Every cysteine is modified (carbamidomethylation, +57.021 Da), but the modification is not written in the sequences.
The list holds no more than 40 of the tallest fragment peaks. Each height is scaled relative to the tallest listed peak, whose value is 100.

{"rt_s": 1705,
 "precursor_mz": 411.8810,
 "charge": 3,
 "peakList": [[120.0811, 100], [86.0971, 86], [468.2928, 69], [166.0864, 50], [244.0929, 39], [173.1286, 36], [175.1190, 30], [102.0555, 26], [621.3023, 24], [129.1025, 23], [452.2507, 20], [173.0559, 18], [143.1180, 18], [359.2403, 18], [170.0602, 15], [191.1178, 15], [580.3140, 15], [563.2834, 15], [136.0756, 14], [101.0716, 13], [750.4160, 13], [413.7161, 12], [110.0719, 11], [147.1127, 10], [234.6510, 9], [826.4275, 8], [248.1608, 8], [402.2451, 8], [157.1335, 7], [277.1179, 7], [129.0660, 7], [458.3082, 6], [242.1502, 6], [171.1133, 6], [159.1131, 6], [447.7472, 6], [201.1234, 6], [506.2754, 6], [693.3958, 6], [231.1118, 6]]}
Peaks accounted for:
166.0864: y1 +F
826.4275: b7
413.7161: b7++
277.1179: y2-H2O
86.0971: Imm-L/I
102.0555: Imm-E
110.0719: Imm-H
120.0811: Imm-F
Candidate sequences:
#1 IKHVM[+15.9949]SNIEF [low]
Probably mixed in: AGLQGFTK, 2+, precursor 411.23. Ions: b2 129.0660, y1 147.1127, b3 242.1502, y2 248.1608, y4 452.2507, y6 693.3958, y7 750.4160

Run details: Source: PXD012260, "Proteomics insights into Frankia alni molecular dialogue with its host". The sample was prepared from Frankia alni ACN14a. Experimental condition: strain: ACN14a. The peptides result from digestion with trypsin. Which instrument? Q Exactive.